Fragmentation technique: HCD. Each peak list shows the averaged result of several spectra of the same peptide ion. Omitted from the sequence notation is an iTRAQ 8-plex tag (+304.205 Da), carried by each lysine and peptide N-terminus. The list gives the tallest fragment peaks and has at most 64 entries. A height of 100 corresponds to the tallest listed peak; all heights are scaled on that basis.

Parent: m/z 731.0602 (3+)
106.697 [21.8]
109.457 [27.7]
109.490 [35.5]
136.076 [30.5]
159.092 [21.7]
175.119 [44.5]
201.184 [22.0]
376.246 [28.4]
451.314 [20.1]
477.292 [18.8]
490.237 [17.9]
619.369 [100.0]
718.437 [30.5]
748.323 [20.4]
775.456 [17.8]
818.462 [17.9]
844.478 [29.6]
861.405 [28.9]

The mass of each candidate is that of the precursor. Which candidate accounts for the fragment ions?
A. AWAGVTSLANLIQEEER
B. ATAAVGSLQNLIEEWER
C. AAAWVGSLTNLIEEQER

Best fit: B
Matched ions (b and y): 2 for A, 9 for B and 2 for C.

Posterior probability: 0.99
Fragment matches:
| m/z | ion |
|---|---|
| 175.119 | y1 +R |
| 490.237 | y3 +WE |
| 748.323 | y5 +EE |
| 861.405 | y6 +I |
| 376.246 | b1 +A |
| 477.292 | b2 +T |
| 619.369 | b4 +AA |
| 718.437 | b5 +V |
| 775.456 | b6 +G |
| 844.478 | b7-H2O |
| 159.092 | immonium W |